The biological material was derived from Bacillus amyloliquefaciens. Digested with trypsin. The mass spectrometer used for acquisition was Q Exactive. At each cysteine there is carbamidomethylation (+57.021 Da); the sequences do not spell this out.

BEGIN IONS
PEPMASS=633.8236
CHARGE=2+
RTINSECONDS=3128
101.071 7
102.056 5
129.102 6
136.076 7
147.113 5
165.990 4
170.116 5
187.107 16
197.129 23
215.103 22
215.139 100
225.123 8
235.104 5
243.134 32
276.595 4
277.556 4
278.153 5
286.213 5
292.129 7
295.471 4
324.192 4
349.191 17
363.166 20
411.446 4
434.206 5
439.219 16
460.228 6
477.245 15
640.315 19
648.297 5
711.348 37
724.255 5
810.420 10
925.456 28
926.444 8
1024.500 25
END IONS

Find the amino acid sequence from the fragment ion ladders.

The 2+ precursor at m/z 633.8236 corresponds to a neutral mass of 1265.633 Da.

y fragments, read from the C-terminus, starting with one water and one proton (19.018):
y1 147.113: +128.095 = K
y2 278.153: +131.040 = M
y3 349.191: +71.038 = A
y4 477.245: +128.054 = Q
y5 640.315: +163.070 = Y
y6 711.348: +71.033 = A
y7 810.420: +99.072 = V
y8 925.456: +115.036 = D
Taking the last y ion from MH+ leaves 341.18 = an unassigned stretch

Partial sequence: [341.18 Da]DVAYQAMK.

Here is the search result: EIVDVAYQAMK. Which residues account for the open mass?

- EIV: calculated 341.195, observed 341.18
Total: 1265.633 Da calculated, 1265.633 Da from the precursor.

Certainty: 99%
Fragment annotation: 101.071 -> imm. Q, 102.056 -> a1, 129.102 -> y1-H2O, 136.076 -> imm. Y, 147.113 -> y1, 187.107 -> internal VD-CO, 215.103 -> internal VD, 215.139 -> a2, 225.123 -> b2-H2O, 243.134 -> b2, 278.153 -> y2, 292.129 -> internal YQ, 324.192 -> b3-H2O, 349.191 -> y3, 363.166 -> internal AYQ, 434.206 -> internal AYQA, 439.219 -> b4-H2O, 460.228 -> y4-NH3, 477.245 -> y4, 640.315 -> y5, 711.348 -> y6, 810.420 -> y7, 925.456 -> y8, 1024.500 -> y9